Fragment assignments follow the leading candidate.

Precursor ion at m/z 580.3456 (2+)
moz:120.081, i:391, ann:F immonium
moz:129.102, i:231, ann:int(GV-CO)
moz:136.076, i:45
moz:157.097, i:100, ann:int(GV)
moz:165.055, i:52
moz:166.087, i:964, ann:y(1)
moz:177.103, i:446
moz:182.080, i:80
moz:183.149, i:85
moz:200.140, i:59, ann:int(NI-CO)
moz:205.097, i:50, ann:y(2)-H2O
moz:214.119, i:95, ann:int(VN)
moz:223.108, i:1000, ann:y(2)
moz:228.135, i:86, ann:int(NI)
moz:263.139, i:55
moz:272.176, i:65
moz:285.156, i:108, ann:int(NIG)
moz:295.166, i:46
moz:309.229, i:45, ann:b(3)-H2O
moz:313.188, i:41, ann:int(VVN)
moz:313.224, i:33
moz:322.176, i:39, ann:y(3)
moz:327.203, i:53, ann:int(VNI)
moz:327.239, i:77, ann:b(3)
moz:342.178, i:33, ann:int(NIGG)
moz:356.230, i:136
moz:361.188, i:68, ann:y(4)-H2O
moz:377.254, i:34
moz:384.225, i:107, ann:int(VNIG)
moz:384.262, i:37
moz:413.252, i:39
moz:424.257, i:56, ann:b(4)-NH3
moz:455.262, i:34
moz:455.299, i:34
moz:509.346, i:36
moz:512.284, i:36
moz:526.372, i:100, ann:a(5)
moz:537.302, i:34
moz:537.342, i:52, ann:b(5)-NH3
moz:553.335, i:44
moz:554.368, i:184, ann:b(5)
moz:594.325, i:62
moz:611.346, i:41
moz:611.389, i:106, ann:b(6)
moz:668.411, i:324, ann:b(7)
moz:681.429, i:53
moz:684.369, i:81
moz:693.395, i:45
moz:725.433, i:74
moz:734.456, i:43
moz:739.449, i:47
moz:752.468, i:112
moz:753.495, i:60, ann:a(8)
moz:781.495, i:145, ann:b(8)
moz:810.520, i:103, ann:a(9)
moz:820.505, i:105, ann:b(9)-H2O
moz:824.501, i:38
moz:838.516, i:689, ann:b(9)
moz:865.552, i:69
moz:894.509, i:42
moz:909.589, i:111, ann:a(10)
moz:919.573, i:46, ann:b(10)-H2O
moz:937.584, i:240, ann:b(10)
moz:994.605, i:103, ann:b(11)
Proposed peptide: KVVNIGGLGVGF (prob. 0.99)
Modified residues: none
Chemical formula: C54H90N14O14
Matched intensity: 74%
Backbone bonds with an ion: 8 of 11
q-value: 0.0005
Source protein: UDP-glucuronosyltransferase (ugt-62, Q21603)
Residues: 269-280
Taxon: Caenorhabditis elegans
Observed mass: 1158.677 Da
Peptide ends: one end was not made by the enzyme

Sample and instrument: The biological source of the sample is Caenorhabditis elegans. Experimental condition: strain: syp-4::ha(ie29); gfp::cosa-1(meIs8); genotype: HA-tagged SYP-4, GFP-tagged COSA-1; material: meiotic nuclei from germline; time: young adult (48 hours after L1); medium: peptone-enriched nematode growth medium with E. coli OP50; treatment: bait: anti-HA antibody (SYP-4::HA); extract: anti-HA immunoprecipitation, in-gel digestion. The protease used was chymotrypsin.